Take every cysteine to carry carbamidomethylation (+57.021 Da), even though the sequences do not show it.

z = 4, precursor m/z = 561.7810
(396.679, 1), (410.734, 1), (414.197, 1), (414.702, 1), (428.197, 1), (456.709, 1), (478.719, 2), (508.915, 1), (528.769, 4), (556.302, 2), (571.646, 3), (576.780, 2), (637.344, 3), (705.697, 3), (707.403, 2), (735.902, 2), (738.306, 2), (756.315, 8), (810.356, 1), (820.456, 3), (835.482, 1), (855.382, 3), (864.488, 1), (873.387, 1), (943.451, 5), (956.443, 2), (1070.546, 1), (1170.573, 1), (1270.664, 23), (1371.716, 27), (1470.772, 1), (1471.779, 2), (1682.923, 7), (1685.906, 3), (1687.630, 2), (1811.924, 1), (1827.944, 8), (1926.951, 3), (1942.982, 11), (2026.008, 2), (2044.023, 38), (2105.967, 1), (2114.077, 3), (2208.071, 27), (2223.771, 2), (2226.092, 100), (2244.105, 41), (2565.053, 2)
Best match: EATDDKNVTK[+86.0368]LAHEFFHR - 0.90
Molecular formula: C99H150N28O32 | Calculated mass: 2243.0971 Da | Mass error: -1.0 ppm | Intensity explained: 52% | Bonds covered: 10 of 17 | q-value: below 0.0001 | From protein: Probable arginine--tRNA ligase, mitochondrial (Rars2, Q3U186) | Location: 212-229 | Precursor neutral mass: 2243.095 Da
Fragment ions: 943.451 is y7+, 528.769 is y8++ +L, 1270.664 is y9+ +K[+86.0368], 1371.716 is y10+ +T, 1470.772 is y11+ +V, 735.902 is y11++, 571.646 is y13+++ +KN, 1827.944 is y14+ +D, 1942.982 is y15+ +D, 2044.023 is y16+ +T, 705.697 is y17+++ +A, 873.387 is b8+, 2026.008 is y16-H2O+, 756.315 is b7-H2O+, 855.382 is b8-H2O+, 428.197 is b8-H2O++, 956.443 is b9-H2O+, 478.719 is b9-H2O++, 1170.573 is b10-H2O+, 2244.105 is parent+, 1471.779 is y11+ iso1

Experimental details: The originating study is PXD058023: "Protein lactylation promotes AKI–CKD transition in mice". The sample was obtained from Mus musculus. The sample: material: kidney. Enzyme used for proteolysis: trypsin. Instrument of acquisition: timsTOF Pro. Multiply charged fragments may be listed at their singly charged m/z, since the data were charge-deconvoluted.